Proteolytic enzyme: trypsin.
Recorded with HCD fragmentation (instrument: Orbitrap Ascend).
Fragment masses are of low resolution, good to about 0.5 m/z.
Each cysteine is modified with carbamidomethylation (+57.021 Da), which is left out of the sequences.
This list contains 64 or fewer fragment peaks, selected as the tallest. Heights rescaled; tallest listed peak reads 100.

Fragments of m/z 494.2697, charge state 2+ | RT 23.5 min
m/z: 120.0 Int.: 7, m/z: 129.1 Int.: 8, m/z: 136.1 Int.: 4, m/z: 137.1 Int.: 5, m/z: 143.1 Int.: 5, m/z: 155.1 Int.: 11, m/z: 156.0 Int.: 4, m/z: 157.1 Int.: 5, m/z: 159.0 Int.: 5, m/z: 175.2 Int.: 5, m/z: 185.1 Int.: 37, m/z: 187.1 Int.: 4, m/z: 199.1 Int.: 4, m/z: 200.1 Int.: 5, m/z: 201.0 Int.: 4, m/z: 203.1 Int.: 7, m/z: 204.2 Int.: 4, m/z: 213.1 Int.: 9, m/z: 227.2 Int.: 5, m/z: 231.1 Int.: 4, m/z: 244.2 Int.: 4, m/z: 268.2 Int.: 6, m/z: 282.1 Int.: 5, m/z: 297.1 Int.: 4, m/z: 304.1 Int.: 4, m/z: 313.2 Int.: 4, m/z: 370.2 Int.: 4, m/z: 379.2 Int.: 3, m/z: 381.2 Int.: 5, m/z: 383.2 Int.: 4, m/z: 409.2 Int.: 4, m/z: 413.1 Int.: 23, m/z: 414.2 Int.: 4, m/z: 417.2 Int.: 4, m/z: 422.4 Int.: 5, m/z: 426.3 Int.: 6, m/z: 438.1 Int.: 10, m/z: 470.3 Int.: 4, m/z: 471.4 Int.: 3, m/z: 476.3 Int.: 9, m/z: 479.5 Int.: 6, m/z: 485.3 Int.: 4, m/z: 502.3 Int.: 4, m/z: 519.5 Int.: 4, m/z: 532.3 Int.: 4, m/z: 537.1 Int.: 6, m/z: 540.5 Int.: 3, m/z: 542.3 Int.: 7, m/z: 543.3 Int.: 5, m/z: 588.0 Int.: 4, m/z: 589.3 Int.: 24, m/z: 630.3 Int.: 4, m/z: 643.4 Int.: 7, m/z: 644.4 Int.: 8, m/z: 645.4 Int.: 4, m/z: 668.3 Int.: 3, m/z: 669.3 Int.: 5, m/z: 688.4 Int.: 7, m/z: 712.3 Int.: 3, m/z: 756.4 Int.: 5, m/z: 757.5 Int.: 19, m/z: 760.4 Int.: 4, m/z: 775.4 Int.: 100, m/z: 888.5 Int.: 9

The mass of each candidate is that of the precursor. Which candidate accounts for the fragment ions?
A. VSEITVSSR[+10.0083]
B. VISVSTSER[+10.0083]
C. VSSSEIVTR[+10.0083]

VISVSTSER[+10.0083], choice B. Match counts for b and y ions: 3 for A, 7 for B and 3 for C.

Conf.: 99%
Annotated peaks: y1 at 185.1, b2 at 213.1, b3-H2O at 282.1, b4-H2O at 381.2, y3-H2O at 383.2, y4 at 502.3, y5 at 589.3, y6 at 688.4, y7 at 775.4, y8 at 888.5